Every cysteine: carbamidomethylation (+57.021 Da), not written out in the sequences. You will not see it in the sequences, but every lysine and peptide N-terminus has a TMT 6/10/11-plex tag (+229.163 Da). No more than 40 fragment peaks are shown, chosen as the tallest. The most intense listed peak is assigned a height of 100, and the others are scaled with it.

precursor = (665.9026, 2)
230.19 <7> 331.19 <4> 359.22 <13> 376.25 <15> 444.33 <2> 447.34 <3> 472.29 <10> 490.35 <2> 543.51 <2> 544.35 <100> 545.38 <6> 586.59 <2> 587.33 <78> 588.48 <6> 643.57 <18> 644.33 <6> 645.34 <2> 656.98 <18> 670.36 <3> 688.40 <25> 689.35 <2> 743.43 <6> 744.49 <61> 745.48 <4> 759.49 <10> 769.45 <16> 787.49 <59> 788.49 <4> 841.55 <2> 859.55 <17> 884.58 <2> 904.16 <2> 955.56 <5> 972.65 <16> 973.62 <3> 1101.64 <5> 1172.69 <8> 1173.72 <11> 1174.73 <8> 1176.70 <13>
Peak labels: 376.25 = y1; 447.34 = y2; 544.35 = y3; 643.57 = y4; 744.49 = y5; 859.55 = y6; 972.65 = y7; 359.22 = b1; 472.29 = b2; 587.33 = b3; 688.40 = b4; 787.49 = b5; 884.58 = b6; 841.55 = y6-H2O; 670.36 = b4-H2O; 769.45 = b5-H2O; 331.19 = a1; 444.33 = a2; 759.49 = a5; 656.98 = prec-H2O 2+; 545.38 = y3 iso1; 588.48 = b3 iso1; 689.35 = b4 iso1; 745.48 = y5 iso1; 788.49 = b5 iso1; 973.62 = y7 iso1
Ranked matches: {"ELDTVPAK": "99%"}
Modifications: only the fixed ones; Chemical formula: C54[13C]8H105N11[15N]2O18; Monoisotopic mass: 1329.7910 Da; Precursor mass error: -0.2 ppm; Protein: SH3 and PX domain-containing protein 2A (SH3PXD2A, Q5TCZ1); Taxon: Homo sapiens; Residues the ladder does not order: none

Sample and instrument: Source species: Homo sapiens. The sample: fraction: 17. Enzyme used for proteolysis: trypsin. The fragmentation method was CID, and the measurements were made on Orbitrap Fusion Lumos. Fragment tolerance: 0.5 m/z.